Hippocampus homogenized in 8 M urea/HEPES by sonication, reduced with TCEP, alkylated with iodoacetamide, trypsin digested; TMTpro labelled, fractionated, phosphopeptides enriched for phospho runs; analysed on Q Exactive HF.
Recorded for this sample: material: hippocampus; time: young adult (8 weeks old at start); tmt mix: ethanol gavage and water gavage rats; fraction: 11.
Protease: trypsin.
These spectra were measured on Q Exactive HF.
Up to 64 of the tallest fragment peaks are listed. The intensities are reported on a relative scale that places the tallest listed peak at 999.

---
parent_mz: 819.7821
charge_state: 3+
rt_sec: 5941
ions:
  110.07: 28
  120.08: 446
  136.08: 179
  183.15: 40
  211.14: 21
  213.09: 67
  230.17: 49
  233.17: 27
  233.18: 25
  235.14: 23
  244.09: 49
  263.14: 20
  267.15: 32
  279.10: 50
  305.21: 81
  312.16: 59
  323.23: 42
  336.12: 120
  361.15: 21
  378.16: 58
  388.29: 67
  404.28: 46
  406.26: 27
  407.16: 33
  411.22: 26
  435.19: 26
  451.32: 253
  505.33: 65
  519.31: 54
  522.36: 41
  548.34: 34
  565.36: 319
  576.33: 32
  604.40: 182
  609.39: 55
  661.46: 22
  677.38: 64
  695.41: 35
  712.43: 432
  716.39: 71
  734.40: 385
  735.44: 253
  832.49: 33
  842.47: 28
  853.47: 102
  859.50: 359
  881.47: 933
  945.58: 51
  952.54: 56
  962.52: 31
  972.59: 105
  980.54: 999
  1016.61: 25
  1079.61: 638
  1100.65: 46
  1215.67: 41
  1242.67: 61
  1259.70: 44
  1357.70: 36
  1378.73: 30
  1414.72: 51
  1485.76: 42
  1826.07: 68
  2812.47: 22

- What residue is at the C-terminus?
  Lysine, K.

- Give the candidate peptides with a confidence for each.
  (+304.21)-VDGTGFVVYDGALFFNK(+304.21) (prob. 99%)

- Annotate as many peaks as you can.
  120.08 -> imm F; 136.08 -> imm Y; 235.14 -> int VY-CO; 244.09 -> int DGA; 263.14 -> int VY; 279.10 -> int YD; 305.21 -> intact tag; 336.12 -> int YDG; 378.16 -> int VYD; 404.28 -> b(1); 407.16 -> int YDGA; 435.19 -> int VYDG; 451.32 -> y(1); 519.31 -> b(2); 548.34 -> a(3); 565.36 -> y(2); 576.33 -> b(3); 677.38 -> b(4); 695.41 -> y(3)-NH3; 712.43 -> y(3); 716.39 -> b(5)-H2O; 734.40 -> b(5); 842.47 -> y(4)-NH3; 853.47 -> y(12)-H2O²⁺; 859.50 -> y(4); 881.47 -> b(6); 952.54 -> a(7); 962.52 -> b(7)-H2O; 972.59 -> y(5); 980.54 -> b(7); 1079.61 -> b(8); 1100.65 -> y(7); 1215.67 -> y(8); 1242.67 -> b(9); 1357.70 -> b(10); 1378.73 -> y(9); 1414.72 -> b(11); 1485.76 -> b(12)

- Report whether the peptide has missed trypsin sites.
  Missed sites: 0.

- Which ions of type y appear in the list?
  y1, y2, y3, y4, y5, y7, y8 and y9.